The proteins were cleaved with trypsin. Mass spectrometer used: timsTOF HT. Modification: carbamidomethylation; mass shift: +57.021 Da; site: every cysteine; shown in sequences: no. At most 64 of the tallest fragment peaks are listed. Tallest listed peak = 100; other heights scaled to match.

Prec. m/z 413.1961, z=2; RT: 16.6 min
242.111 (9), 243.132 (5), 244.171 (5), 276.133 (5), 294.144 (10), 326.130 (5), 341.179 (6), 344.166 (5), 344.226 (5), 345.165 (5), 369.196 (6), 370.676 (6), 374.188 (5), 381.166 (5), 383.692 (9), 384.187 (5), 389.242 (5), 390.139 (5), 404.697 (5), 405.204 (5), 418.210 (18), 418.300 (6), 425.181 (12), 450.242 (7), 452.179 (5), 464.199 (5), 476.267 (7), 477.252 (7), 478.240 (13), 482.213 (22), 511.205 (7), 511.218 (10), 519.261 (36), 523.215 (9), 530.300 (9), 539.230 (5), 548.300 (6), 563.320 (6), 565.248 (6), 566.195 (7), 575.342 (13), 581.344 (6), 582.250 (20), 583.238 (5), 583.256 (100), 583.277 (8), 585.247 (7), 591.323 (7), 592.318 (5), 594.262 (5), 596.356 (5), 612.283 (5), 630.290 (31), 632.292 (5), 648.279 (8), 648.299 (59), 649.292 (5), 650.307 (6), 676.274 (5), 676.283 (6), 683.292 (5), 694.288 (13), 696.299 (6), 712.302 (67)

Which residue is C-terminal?
K, that is, lysine.

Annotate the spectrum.
  243.132 b2
  294.144 y2
  418.210 y4-CH4SO
  425.181 y3
  464.199 y4-H2O
  482.213 y4
  565.248 y5-H2O
  583.256 y5
  648.299 y6-CH4SO
  694.288 y6-H2O
  712.302 y6

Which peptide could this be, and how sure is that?
IETGMM[+15.9949]K
Conf.: fairly confident, 90%
Other candidates: IETGM[+15.9949]MK - doubtful, 10%
Same sequence; the site is what is uncertain.

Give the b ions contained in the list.
b2.

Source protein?
Elongation factor 1-alpha (tuf, A0ABY6HQ50), residues 256 to 262.